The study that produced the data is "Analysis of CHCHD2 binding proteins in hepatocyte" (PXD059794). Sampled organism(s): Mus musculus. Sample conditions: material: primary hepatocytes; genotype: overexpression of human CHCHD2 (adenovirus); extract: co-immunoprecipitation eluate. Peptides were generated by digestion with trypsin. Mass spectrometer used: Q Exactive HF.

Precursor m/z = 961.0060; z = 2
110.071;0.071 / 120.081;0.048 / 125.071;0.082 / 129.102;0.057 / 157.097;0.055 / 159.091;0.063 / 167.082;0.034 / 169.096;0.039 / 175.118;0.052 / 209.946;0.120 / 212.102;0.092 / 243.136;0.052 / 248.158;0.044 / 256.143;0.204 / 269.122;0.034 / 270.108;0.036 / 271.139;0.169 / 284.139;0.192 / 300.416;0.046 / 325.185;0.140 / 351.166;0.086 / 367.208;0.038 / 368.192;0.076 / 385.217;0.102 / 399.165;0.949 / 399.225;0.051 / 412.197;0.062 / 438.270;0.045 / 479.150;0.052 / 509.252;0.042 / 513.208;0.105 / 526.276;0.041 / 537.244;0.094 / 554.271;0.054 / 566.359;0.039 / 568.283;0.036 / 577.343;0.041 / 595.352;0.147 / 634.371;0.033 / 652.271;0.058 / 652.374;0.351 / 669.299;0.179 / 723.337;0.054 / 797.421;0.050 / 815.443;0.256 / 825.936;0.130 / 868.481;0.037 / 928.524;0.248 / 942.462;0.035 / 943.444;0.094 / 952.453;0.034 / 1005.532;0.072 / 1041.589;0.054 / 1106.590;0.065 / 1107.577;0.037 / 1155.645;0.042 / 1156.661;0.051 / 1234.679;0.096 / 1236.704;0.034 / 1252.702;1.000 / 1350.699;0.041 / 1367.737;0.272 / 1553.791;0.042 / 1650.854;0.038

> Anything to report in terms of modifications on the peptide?
Nope.

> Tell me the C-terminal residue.
Lysine [K].

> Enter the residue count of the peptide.
17 residues long.

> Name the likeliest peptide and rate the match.
1. VGNPWDPNILYGPLHTK, 0.99

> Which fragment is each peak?
immonium H = 110.071 | a2 = 129.102 | b2 = 157.097 | immonium W = 159.091 | internal NP = 212.102 | y2 = 248.158 | internal PW-28 = 256.143 | internal GNP = 269.122 | b3 = 271.139 | internal PW = 284.139 | internal PNI = 325.185 | b4-17 = 351.166 | y3-18 = 367.208 | b4 = 368.192 | y3 = 385.217 | internal PWD = 399.165 | internal PNIL = 438.270 | internal NPWD = 513.208 | a5 = 526.276 | b5-17 = 537.244 | b5 = 554.271 | y5-18 = 577.343 | y5 = 595.352 | y6-18 = 634.371 | b6-17 = 652.271 | y6 = 652.374 | b6 = 669.299 | y7-18 = 797.421 | y7 = 815.443 | y14^2+ = 825.936 | y8 = 928.524 | y9 = 1041.589 | y10 = 1155.645 | y11-18 = 1234.679 | y11 = 1252.702 | y12-17 = 1350.699 | y12 = 1367.737 | y13 = 1553.791 | y14 = 1650.854

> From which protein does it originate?
Alpha-aminoadipic semialdehyde dehydrogenase (Aldh7a1, Q9DBF1), residues 359 to 375.